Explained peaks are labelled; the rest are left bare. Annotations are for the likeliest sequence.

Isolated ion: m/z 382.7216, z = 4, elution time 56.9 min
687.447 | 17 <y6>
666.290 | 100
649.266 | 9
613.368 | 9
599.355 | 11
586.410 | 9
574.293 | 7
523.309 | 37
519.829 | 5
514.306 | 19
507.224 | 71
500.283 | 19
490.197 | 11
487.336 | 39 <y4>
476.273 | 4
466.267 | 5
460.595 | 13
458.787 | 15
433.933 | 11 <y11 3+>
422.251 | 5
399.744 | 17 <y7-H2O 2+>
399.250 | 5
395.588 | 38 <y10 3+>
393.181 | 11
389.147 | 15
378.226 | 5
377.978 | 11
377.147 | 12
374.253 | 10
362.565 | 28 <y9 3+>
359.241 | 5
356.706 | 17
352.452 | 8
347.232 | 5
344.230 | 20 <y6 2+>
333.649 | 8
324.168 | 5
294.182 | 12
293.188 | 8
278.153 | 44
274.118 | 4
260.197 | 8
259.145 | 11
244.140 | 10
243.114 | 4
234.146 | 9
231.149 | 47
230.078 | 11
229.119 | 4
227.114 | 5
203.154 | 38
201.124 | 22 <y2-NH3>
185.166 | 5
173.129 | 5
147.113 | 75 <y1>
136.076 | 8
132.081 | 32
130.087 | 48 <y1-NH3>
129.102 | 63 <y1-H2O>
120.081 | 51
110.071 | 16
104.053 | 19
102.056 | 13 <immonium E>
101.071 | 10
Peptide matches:
1. NNDVRLELSRLAK (99%)
Modified residues: none; Elemental formula: C64H114N22O21; Theoretical neutral mass: 1526.8529 Da; Precursor mass error: +2.9 ppm; Backbone bonds with an ion: 6 of 12; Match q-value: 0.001; Protein match: Neurexin-1 (Nrxn1, Q9CS84); Location: 452-464; Taxon: Mus musculus; Residues whose order the peaks leave open: R5-E7, L8-S9, R10-A12

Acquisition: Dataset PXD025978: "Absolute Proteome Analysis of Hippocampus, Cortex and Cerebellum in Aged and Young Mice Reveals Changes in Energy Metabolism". Source organism: Mus musculus. Sample conditions: strain: C57BL/10J; extract: SDS lysate, MED FASP LysC and trypsin digest. enzyme=trypsin. Data were collected with HCD fragmentation on Q Exactive HF.